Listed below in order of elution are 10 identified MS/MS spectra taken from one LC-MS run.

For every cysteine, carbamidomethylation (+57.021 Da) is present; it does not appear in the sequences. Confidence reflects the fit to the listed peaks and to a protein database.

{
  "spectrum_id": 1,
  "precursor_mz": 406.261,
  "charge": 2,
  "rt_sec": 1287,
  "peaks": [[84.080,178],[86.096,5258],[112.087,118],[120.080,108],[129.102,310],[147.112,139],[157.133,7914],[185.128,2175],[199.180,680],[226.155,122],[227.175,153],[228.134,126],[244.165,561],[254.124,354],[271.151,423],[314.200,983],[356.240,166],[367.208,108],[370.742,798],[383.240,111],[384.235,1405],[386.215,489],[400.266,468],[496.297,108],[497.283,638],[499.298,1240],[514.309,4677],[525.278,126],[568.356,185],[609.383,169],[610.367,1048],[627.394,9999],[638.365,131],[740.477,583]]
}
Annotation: 147.112 (y1 +K), 244.165 (y2 +P), 400.266 (y3 +R), 514.309 (y4 +N), 627.394 (y5 +L), 314.200 (y5^2), 740.477 (y6 +L), 370.742 (y6^2), 185.128 (b2 +AL), 568.356 (b5 +LNR), 129.102 (y1-H2O), 226.155 (y2-H2O), 383.240 (y3-NH3), 496.297 (y4-H2O), 497.283 (y4-NH3), 610.367 (y5-NH3), 157.133 (a2), 199.180 (int. LL-CO), 227.175 (int. LL), 228.134 (int. LN), 271.151 (int. NR), 384.235 (int. LNR), 84.080 (imm(K-NH3)), 86.096 (imm(L/I)), 112.087 (imm(R-NH3))
ID: ALLNRPK
Match confidence: very strong, 99%
Share of listed intensity explained: 93%

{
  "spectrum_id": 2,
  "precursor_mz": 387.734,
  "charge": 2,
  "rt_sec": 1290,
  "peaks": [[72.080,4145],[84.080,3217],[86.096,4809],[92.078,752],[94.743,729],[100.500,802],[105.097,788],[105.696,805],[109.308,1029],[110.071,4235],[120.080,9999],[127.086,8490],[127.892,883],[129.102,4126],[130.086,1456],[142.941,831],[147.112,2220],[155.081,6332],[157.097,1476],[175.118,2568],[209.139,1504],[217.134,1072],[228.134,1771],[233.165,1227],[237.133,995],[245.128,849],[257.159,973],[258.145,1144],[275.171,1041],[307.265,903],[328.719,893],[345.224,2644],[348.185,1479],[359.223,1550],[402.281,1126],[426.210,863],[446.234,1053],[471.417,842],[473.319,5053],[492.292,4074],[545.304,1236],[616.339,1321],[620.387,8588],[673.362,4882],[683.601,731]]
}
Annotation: 147.112 (y1 +K), 402.281 (y3 +VR), 473.319 (y4 +A), 620.387 (y5 +F), 359.223 (y6^2 +P), 155.081 (b2 +GP), 129.102 (y1-H2O), 130.086 (y1-NH3), 127.086 (a2), 217.134 (int. PF-CO), 245.128 (int. PF), 72.080 (imm(V)), 84.080 (imm(K-NH3)), 120.080 (imm(F))
ID: GPFAVRK
Match confidence: very strong, 99%
Share of listed intensity explained: 54%
Probable co-eluting peptide: VGAIQER/2 at m/z 386.72, with 157.097 (b2), 175.118 (y1), 228.134 (b3), 545.304 (y4), 616.339 (y5), 673.362 (y6)

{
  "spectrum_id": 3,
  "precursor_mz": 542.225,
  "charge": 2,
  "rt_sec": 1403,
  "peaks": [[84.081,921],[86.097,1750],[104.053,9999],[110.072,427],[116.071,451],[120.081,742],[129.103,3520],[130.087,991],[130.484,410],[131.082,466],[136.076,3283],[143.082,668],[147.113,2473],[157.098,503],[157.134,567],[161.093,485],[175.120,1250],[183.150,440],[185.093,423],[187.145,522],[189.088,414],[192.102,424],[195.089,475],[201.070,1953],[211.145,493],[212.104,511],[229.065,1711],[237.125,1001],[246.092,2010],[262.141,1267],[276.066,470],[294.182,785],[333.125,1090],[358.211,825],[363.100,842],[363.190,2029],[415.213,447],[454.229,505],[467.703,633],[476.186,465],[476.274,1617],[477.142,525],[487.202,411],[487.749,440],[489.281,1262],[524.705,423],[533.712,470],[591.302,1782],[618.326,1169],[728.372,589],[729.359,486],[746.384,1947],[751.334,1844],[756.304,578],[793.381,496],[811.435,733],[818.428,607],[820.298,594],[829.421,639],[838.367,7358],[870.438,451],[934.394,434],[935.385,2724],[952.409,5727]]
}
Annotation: 147.113 (y1 +K), 262.141 (y2 +D), 363.190 (y3 +T), 476.274 (y4 +L), 591.302 (y5 +D), 751.334 (y6 +C), 838.367 (y7 +S), 952.409 (y8 +N), 246.092 (b2 +MN), 333.125 (b3 +S), 129.103 (y1-H2O), 130.087 (y1-NH3), 934.394 (y8-H2O), 935.385 (y8-NH3), 467.703 (y8-H2O^2), 229.065 (b2-NH3), 533.712 (p-NH3^2), 276.066 (int. CD), 363.100 (int. SCD), 476.186 (int. SCDL), 477.142 (int. NSCD), 84.081 (imm(K-NH3)), 86.097 (imm(L/I)), 104.053 (imm(M))
ID: MNSCDLTDK
Match confidence: very strong, 99%
Share of listed intensity explained: 64%

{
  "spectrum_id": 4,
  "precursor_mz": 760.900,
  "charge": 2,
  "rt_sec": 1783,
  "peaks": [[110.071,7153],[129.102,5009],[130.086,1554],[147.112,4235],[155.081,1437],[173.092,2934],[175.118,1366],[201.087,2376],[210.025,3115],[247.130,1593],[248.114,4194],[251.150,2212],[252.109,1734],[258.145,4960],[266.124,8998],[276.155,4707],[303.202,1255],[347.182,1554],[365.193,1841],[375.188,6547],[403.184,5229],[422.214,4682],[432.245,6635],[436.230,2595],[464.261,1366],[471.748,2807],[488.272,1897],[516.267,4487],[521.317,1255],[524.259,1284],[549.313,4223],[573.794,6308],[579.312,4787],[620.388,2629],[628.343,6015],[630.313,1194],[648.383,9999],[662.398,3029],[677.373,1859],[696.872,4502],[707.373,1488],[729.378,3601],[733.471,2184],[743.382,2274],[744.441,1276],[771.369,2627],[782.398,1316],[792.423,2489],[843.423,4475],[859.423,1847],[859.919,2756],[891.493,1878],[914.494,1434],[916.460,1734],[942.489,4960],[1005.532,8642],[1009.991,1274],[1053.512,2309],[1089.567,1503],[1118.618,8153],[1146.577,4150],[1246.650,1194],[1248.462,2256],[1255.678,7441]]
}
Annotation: 147.112 (y1 +K), 276.155 (y2 +E), 432.245 (y4 +GV), 579.312 (y5 +F), 792.423 (y7 +NV), 891.493 (y8 +V), 1005.532 (y9 +N), 1118.618 (y10 +L), 1255.678 (y11 +H), 628.343 (y11^2), 696.872 (y12^2 +H), 266.124 (b3 +GAH), 403.184 (b4 +H), 516.267 (b5 +L), 630.313 (b6 +N), 729.378 (b7 +V), 365.193 (b7^2), 843.423 (b8 +N), 422.214 (b8^2), 942.489 (b9 +V), 471.748 (b9^2), 1089.567 (b10 +F), 1146.577 (b11 +G), 573.794 (b11^2), 129.102 (y1-H2O), 130.086 (y1-NH3), 258.145 (y2-H2O), 248.114 (b3-H2O), 375.188 (a4), 488.272 (a5), 914.494 (a9), 251.150 (int. HL), 464.261 (int. HLNV), 110.071 (imm(H))
ID: GAHHLNVNVFGVEK
Match confidence: very strong, 99%
Share of listed intensity explained: 69%

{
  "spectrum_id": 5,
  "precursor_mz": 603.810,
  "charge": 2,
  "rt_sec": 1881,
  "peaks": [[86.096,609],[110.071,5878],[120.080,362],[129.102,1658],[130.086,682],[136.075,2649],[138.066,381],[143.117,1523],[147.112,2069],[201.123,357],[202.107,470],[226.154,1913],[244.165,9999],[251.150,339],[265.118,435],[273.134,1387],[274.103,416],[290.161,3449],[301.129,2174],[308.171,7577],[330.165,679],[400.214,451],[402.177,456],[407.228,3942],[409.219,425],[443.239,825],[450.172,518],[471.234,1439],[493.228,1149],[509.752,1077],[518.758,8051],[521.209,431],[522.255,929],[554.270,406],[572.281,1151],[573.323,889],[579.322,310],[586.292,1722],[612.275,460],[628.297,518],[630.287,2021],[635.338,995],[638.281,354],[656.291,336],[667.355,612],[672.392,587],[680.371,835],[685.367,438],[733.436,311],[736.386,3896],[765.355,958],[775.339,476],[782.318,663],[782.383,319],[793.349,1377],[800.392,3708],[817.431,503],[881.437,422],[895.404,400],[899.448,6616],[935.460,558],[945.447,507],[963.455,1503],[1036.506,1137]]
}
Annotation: 147.112 (y1 +K), 244.165 (y2 +P), 407.228 (y3 +Y), 522.255 (y4 +D), 635.338 (y5 +I), 736.386 (y6 +T), 899.448 (y7 +Y), 1036.506 (y8 +H), 518.758 (y8^2), 308.171 (b3 +GLH), 471.234 (b4 +Y), 572.281 (b5 +T), 685.367 (b6 +I), 800.392 (b7 +D), 963.455 (b8 +Y), 129.102 (y1-H2O), 130.086 (y1-NH3), 226.154 (y2-H2O), 881.437 (y7-H2O), 509.752 (y8-H2O^2), 290.161 (b3-H2O), 554.270 (b5-H2O), 667.355 (b6-H2O), 782.383 (b7-H2O), 945.447 (b8-H2O), 143.117 (a2), 443.239 (a4), 935.460 (a8), 251.150 (int. LH), 265.118 (int. YT), 273.134 (int. HY-CO), 301.129 (int. HY), 330.165 (int. TID), 402.177 (int. HYT), 493.228 (int. YTID), 86.096 (imm(L/I)), 110.071 (imm(H)), 136.075 (imm(Y))
ID: GLHYTIDYPK
Match confidence: very strong, 99%
Share of listed intensity explained: 83%
Probable co-eluting peptide: DLYHTGIYAR/2 at m/z 604.81, with 409.219 (y3), 579.322 (y5), 630.287 (b5), 680.371 (y6), 817.431 (y7)

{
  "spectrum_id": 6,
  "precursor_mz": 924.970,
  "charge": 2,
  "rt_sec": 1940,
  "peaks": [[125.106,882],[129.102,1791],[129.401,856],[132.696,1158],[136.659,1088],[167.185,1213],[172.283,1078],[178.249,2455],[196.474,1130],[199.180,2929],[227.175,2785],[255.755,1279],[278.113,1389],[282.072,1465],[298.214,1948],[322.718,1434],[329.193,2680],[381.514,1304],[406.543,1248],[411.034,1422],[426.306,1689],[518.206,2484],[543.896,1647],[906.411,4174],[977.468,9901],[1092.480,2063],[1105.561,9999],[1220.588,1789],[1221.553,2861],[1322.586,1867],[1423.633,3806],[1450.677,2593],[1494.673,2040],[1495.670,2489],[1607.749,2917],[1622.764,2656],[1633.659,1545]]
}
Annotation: 977.468 (y9), 1092.480 (y10 +D), 1221.553 (y11 +E), 1322.586 (y12 +T), 1423.633 (y13 +T), 1494.673 (y14 +A), 1607.749 (y15 +I), 426.306 (b4), 298.214 (int. IIA), 1495.670 (y14 13C)
ID: KIIATTEDPAEAYEAAR
Match confidence: strong, 85%
Share of listed intensity explained: 36%

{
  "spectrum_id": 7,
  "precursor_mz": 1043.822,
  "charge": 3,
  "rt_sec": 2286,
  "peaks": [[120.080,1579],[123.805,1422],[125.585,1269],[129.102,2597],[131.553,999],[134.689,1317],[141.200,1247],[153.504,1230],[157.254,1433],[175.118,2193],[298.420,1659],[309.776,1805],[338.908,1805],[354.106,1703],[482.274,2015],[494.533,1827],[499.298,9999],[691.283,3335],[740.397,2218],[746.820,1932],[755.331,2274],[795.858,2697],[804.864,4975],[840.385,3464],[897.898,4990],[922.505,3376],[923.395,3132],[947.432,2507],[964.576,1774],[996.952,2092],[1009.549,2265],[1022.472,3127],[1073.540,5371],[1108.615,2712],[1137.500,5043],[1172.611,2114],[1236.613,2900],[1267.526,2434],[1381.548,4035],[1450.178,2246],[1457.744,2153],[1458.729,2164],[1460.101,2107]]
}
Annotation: 175.118 (y1 +R), 499.298 (y4 +PVQ), 1236.613 (y11), 923.395 (b8), 1022.472 (b9 +V), 1137.500 (b10 +D), 1381.548 (b12 +ED), 691.283 (b12^2), 755.331 (b13^2 +K), 804.864 (b14^2 +V), 840.385 (b15^2 +A), 897.898 (b16^2 +D), 947.432 (b17^2 +V), 482.274 (y4-NH3), 1073.540 (y10-CH4SO), 1172.611 (y11-CH4SO), 1457.744 (y14-CH4SO), 746.820 (b13-NH3^2), 795.858 (b14-H2O^2)
ID: GDDHNRVEVDEDKVADVVSM[Oxidation]M[Oxidation]TGVPVQR
Match confidence: strong, 90%
Share of listed intensity explained: 60%

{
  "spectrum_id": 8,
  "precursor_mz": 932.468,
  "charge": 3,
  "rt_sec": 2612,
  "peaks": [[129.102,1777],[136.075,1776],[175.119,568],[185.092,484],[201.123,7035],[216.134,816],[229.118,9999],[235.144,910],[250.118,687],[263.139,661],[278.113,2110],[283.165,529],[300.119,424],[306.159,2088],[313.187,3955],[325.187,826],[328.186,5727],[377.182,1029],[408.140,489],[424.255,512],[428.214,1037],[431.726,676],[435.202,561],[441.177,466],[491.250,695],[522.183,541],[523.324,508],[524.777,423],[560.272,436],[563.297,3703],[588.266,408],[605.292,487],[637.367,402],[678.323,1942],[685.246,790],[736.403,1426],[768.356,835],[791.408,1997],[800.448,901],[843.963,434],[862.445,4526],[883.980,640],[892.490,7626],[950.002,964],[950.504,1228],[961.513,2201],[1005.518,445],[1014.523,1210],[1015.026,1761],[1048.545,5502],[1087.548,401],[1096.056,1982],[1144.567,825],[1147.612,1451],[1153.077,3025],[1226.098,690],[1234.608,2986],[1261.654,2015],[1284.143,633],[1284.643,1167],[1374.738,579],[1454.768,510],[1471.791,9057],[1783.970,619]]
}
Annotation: 175.119 (y1 +R), 306.159 (y2 +M), 435.202 (y3 +E), 563.297 (y4 +K), 678.323 (y5 +D), 791.408 (y6 +I), 862.445 (y7 +A), 431.726 (y7^2), 961.513 (y8 +V), 1048.545 (y9 +S), 524.777 (y9^2), 1147.612 (y10 +V), 1261.654 (y11 +N), 1374.738 (y12 +I), 1471.791 (y13 +P), 736.403 (y13^2), 800.448 (y14^2 +K), 843.963 (y15^2 +S), 1783.970 (y16 +P), 892.490 (y16^2), 950.002 (y17^2 +D), 1014.523 (y18^2 +E), 1096.056 (y19^2 +Y), 1153.077 (y20^2 +N), 1234.608 (y21^2 +Y), 1284.143 (y22^2 +V), 229.118 (b2 +DI), 328.186 (b3 +V), 491.250 (b4 +Y), 605.292 (b5 +N), 768.356 (b6 +Y), 1454.768 (y13-NH3), 883.980 (y16-NH3^2), 1005.518 (y18-H2O^2), 1087.548 (y19-NH3^2), 1144.567 (y20-NH3^2), 1226.098 (y21-NH3^2), 588.266 (b5-NH3), 201.123 (a2), 185.092 (int. PS), 216.134 (int. SK), 235.144 (int. VY-CO), 250.118 (int. YN-CO), 263.139 (int. VY), 278.113 (int. YN), 300.119 (int. DPS), 313.187 (int. PSK), 325.187 (int. PIN), 377.182 (int. VYN), 408.140 (int. YED), 424.255 (int. PINV), 428.214 (int. DPSK), 441.177 (int. YNY), 522.183 (int. NYED), 523.324 (int. PSKPI), 637.367 (int. PSKPIN), 136.075 (imm(Y)), 950.504 (y17^2 13C), 1015.026 (y18^2 13C), 1284.643 (y22^2 13C)
ID: DIVYNYEDPSKPINVSVAIDKEMR
Match confidence: very strong, 99%
Share of listed intensity explained: 97%

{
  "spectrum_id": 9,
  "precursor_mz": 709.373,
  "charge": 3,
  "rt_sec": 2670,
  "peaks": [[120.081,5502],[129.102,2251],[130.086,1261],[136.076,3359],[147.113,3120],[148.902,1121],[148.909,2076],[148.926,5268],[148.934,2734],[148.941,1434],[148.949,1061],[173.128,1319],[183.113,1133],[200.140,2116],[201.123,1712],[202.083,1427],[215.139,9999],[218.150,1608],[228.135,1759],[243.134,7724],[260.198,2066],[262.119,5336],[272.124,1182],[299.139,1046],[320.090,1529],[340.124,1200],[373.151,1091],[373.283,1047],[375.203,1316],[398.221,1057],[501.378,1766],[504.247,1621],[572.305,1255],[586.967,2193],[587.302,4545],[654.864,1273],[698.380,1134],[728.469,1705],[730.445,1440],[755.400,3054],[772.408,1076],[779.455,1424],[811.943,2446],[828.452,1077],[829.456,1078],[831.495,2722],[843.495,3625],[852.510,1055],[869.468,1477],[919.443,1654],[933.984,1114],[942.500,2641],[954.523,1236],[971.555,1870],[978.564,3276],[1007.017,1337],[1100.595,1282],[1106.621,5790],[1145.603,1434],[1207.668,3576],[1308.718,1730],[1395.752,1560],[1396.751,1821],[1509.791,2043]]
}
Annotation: 147.113 (y1 +K), 260.198 (y2 +L), 373.283 (y3 +I), 501.378 (y4 +K), 730.445 (y6 +ND), 831.495 (y7 +T), 978.564 (y8 +F), 1106.621 (y10 +GA), 1207.668 (y11 +T), 1308.718 (y12 +T), 654.864 (y12^2), 1395.752 (y13 +S), 698.380 (y13^2), 1509.791 (y14 +N), 755.400 (y14^2), 811.943 (y15^2 +I), 942.500 (y17^2 +FN), 1007.017 (y18^2 +E), 243.134 (b2 +LE), 504.247 (b4 +FN), 129.102 (y1-H2O), 130.086 (y1-NH3), 933.984 (y17-NH3^2), 215.139 (a2), 200.140 (int. NI-CO), 202.083 (int. NS), 228.135 (int. NI), 262.119 (int. FN), 375.203 (int. FNI), 120.081 (imm(F)), 1396.751 (y13 13C)
ID: LEFNINSTTGAFTNDKILK
Match confidence: very strong, 99%
Share of listed intensity explained: 60%

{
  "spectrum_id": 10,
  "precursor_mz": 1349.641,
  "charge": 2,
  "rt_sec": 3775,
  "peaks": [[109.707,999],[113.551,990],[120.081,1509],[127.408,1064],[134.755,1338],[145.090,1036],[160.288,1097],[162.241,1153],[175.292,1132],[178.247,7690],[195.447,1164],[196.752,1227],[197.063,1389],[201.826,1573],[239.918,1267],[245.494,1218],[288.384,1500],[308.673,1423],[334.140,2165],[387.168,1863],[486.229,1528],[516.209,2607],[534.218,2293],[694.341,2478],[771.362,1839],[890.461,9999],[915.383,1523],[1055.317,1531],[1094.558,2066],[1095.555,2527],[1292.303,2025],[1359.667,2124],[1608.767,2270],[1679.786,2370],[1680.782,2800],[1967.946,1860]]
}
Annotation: 694.341 (y6), 890.461 (y8 +PV), 1094.558 (y10 +GF), 1608.767 (y14), 1679.786 (y15 +A), 534.218 (b5), 387.168 (b4-H2O), 516.209 (b5-H2O), 771.362 (b8-H2O), 334.140 (int. GFE), 120.081 (imm(F)), 1095.555 (y10 13C), 1680.782 (y15 13C)
ID: EAGFEVVGMVASYTYGFPVAEEAFK
Match confidence: strong, 90%
Share of listed intensity explained: 49%

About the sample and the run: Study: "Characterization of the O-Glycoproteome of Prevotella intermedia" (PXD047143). The sample was prepared from Prevotella intermedia ATCC 25611 = DSM 20706. Sample conditions: strain: ATCC 25611. The enzyme used for digestion was trypsin. Spectrometer: Orbitrap Fusion Lumos.